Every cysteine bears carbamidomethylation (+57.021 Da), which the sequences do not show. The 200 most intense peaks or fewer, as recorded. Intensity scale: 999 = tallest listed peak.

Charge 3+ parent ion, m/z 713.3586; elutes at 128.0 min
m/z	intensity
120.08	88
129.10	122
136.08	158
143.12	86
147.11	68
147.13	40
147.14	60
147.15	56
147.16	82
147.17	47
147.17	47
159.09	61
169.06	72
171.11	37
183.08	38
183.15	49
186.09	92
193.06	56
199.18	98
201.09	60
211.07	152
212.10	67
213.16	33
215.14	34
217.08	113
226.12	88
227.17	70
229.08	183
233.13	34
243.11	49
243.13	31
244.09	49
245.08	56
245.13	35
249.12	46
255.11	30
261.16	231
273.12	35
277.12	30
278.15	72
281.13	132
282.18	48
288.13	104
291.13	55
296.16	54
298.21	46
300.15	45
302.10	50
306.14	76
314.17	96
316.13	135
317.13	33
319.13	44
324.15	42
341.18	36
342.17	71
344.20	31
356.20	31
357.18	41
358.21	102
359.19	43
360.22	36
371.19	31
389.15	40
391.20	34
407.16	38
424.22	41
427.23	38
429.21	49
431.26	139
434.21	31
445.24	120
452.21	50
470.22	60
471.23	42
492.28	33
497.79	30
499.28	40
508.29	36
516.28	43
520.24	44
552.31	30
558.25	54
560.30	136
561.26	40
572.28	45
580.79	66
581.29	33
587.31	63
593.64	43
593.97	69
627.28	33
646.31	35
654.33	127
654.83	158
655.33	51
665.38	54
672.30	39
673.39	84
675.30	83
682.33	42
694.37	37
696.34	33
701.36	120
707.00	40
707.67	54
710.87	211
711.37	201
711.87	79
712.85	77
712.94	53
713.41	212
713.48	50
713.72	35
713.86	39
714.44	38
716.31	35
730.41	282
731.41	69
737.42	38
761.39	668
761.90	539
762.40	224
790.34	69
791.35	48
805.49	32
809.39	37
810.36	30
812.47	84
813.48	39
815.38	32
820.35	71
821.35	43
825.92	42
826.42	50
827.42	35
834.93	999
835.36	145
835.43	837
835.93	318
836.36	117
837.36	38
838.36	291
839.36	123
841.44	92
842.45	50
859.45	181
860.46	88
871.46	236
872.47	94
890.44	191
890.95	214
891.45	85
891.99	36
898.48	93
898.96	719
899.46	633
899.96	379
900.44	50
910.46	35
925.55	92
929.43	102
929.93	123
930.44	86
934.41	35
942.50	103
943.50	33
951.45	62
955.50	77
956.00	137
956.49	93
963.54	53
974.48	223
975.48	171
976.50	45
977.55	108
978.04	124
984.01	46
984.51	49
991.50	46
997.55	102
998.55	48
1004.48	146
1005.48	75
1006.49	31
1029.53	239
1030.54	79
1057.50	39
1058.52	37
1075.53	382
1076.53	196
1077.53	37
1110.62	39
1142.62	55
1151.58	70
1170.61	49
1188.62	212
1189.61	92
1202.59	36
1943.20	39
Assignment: (+42.01)-EGLQFTLFRPFNWMGPR (80%); alternatively another sequence or form (20%)
Matched peaks:
- 646.31: y5
- 1004.48: y8
- 580.79: y9^2+
- 654.33: y10^2+
- 710.87: y11^2+
- 761.39: y12^2+
- 834.93: y13^2+
- 898.96: y14^2+
- 955.50: y15^2+
- 984.01: y16^2+
- 229.08: b2
- 342.17: b3
- 470.22: b4
- 572.28: y9-NH3^2+
- 825.92: y13-H2O^2+
- 826.42: y13-NH3^2+
- 890.44: y14-NH3^2+
- 211.07: b2-H2O
- 324.15: b3-H2O
- 452.21: b4-H2O
- 201.09: a2
- 314.17: a3
- 120.08: Imm-F
- 159.09: Imm-W
- 581.29: y9^2+ isotope
- 654.83: y10^2+ isotope
- 655.33: y10^2+ 2nd isotope
- 711.37: y11^2+ isotope
- 711.87: y11^2+ 2nd isotope
- 761.90: y12^2+ isotope
- 762.40: y12^2+ 2nd isotope
- 835.43: y13^2+ isotope
- 835.93: y13^2+ 2nd isotope
- 890.95: y14-NH3^2+ isotope
- 891.45: y14-NH3^2+ 2nd isotope
- 899.46: y14^2+ isotope
- 899.96: y14^2+ 2nd isotope
- 956.00: y15^2+ isotope
- 956.49: y15^2+ 2nd isotope
- 984.51: y16^2+ isotope
- 1005.48: y8 isotope
- 1006.49: y8 2nd isotope

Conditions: Proteins were digested with trypsin. What were the spectra measured on? Orbitrap Fusion Lumos.